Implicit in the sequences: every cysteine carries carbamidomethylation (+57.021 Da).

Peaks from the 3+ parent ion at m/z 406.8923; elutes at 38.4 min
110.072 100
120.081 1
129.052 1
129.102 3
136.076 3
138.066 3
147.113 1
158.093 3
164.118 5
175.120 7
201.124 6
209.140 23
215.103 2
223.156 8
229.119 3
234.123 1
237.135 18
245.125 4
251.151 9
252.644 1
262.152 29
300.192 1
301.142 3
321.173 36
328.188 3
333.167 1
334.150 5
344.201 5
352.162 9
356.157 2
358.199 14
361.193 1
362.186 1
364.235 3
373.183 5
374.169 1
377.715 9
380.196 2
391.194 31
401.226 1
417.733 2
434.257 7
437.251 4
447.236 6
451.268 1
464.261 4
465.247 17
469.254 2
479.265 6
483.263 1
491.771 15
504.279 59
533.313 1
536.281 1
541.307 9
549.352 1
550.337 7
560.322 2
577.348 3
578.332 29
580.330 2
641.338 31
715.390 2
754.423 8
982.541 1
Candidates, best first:
#1 HVN(+0.98)LLHIESR | 99%
Modified residues: deamidation on N3 | Elemental formula: C53H87N17O16 | Monoisotopic mass: 1217.6517 Da | Error: +2.8 ppm | Matched intensity: 91% | Taxon: Homo sapiens | Neutral mass: 1217.655 Da
Identified fragments:
110.072 → immonium H
158.093 → y1-NH3
175.120 → y1
201.124 → int N(+0.98)L-CO
209.140 → a2
215.103 → int VN(+0.98)
223.156 → int LH-CO
229.119 → int N(+0.98)L
237.135 → b2
245.125 → y2-NH3
251.151 → int LH
252.644 → y4²⁺
262.152 → y2
321.173 → y5²⁺
328.188 → int VN(+0.98)L
334.150 → b3-H2O
352.162 → b3
358.199 → b6²⁺
362.186 → int HIE-H2O
364.235 → int LLH
373.183 → y3-H2O
374.169 → y3-NH3
377.715 → y6²⁺
380.196 → int HIE
391.194 → y3
434.257 → y7²⁺
437.251 → a4
447.236 → b4-H2O
465.247 → b4
479.265 → b8²⁺
483.263 → y8-NH3²⁺
491.771 → y8²⁺
504.279 → y4
541.307 → y9²⁺
550.337 → a5
560.322 → b5-H2O
578.332 → b5
641.338 → y5
715.390 → b6
754.423 → y6
982.541 → y8

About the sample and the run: Species: Homo sapiens. Protease: trypsin. Frag. method: HCD.